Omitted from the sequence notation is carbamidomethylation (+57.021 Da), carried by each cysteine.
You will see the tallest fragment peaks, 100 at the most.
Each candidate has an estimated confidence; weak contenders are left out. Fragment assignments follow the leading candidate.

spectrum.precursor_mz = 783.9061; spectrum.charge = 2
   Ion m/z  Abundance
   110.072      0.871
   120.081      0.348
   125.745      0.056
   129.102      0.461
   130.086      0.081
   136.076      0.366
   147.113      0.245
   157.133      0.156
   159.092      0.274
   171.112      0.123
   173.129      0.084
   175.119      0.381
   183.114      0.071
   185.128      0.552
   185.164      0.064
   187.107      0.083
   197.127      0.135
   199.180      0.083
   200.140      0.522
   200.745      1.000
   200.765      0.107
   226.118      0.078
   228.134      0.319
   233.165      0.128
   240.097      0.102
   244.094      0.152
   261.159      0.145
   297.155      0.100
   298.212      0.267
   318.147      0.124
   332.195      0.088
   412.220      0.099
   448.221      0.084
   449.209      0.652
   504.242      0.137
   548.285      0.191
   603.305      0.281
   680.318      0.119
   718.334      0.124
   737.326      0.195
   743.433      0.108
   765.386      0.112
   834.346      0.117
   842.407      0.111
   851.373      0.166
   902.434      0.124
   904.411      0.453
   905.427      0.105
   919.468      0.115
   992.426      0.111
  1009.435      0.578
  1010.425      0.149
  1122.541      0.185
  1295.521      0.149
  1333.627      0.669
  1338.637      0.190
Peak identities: {"147.113": "y1 +K", "680.318": "y5", "737.326": "y6 +G", "851.373": "y7 +N", "1009.435": "y9 +SA", "1122.541": "y10 +I", "185.128": "b2 +IA", "298.212": "b3 +L", "129.102": "y1-H2O", "130.086": "y1-NH3", "834.346": "y7-NH3", "904.411": "y8-H2O", "992.426": "y9-NH3", "157.133": "a2", "332.195": "ALF internal", "120.081": "Imm-F"}
Candidates: {"IALFISANGPECFK": "almost certain, 99%"}
PTMs: only the fixed ones | Chemical formula: C72H111N17O20S | Calculated monoisotopic mass: 1565.7912 Da | Matched intensity: 32% | Bond coverage: 8 of 13 | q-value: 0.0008 | Source protein: LOW QUALITY PROTEIN: interferon-related developmental regulator 1-like (LOC409368, A0A7M7IGH2) | Residues: 180-193 | Protein's organism: Apis mellifera | Neutral mass: 1565.798 Da | Order not fixed by the main ion series: I1-A2, S6-A7, P10-F13

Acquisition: The sample analysed here came from Apis mellifera. The protein sample was treated with trypsin for digestion. The mass spectrometer used for acquisition was Q Exactive.